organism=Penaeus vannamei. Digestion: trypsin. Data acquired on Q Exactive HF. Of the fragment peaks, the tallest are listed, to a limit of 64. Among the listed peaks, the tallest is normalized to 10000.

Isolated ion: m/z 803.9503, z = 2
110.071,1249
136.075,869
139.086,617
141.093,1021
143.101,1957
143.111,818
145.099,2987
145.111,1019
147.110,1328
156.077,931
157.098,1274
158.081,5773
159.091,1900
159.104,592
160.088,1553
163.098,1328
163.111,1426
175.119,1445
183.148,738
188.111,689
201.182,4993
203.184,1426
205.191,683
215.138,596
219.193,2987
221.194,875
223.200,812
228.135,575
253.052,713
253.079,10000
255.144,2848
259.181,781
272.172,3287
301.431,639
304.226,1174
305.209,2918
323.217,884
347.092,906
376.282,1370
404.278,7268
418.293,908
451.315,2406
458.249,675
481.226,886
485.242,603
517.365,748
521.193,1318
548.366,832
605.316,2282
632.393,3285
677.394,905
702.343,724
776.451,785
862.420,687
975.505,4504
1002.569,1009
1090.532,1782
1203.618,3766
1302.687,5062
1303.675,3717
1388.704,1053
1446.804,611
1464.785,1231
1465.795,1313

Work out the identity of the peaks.
175.119 (y1), 272.172 (y2), 458.249 (y3), 605.316 (y4), 862.420 (y6), 975.505 (y7), 1090.532 (y8), 1203.618 (y9), 404.278 (b1), 517.365 (b2), 632.393 (b3), 1002.569 (b6), 255.144 (y2-NH3), 376.282 (a1), 159.091 (W immonium)

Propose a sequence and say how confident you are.
(+304.21)-VLDIQEFWPR
How sure: confident, 99%

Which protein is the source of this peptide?
ML1 protein (ML1, A0A977J6J2), residues 90 to 99.

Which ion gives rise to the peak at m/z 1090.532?
You are looking at y8 at m/z 1090.532, which corresponds to the last 8 residues (DIQEFWPR), charge 1+.

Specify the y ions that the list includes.
y1, y2, y3, y4, y6, y7, y8 and y9.

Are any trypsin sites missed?
Zero.